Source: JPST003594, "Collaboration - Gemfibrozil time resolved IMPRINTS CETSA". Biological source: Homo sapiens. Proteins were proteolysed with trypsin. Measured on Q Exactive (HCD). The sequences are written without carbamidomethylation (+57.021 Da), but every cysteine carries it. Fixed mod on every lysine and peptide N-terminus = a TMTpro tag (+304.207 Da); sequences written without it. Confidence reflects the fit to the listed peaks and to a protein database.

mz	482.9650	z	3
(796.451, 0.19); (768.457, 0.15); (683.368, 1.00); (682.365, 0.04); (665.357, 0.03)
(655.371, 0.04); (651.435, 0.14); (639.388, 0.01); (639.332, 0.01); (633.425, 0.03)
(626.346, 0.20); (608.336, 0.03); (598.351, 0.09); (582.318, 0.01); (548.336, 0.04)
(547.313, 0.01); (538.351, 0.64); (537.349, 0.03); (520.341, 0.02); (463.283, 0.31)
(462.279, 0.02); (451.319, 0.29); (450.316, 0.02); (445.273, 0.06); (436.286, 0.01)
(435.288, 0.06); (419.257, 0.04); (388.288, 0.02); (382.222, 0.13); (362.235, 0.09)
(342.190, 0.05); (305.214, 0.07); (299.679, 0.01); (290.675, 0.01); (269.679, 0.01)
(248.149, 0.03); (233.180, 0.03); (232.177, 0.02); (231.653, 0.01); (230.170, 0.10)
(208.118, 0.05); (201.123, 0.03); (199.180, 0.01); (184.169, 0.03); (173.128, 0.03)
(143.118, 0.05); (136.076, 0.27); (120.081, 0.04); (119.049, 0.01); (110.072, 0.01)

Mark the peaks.
451.32,y1
538.35,y2
269.68,y2 2+
651.44,y3
362.24,b1
463.28,b2
626.35,b3
683.37,b4
796.45,b5
520.34,y2-H2O
633.43,y3-H2O
445.27,b2-H2O
608.34,b3-H2O
665.36,b4-H2O
435.29,a2
598.35,a3
655.37,a4
768.46,a5
173.13,LS-CO internal
201.12,LS internal
136.08,immonium Y
305.21,tag ion

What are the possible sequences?
1) GTYGILSK | secure, 99%

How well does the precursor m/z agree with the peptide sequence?
theoretical_mz=482.9652; error=-0.5 ppm.

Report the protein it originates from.
Golgin subfamily A member 3 (GOLGA3, Q08378), residues 327 to 334.

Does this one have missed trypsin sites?
None present.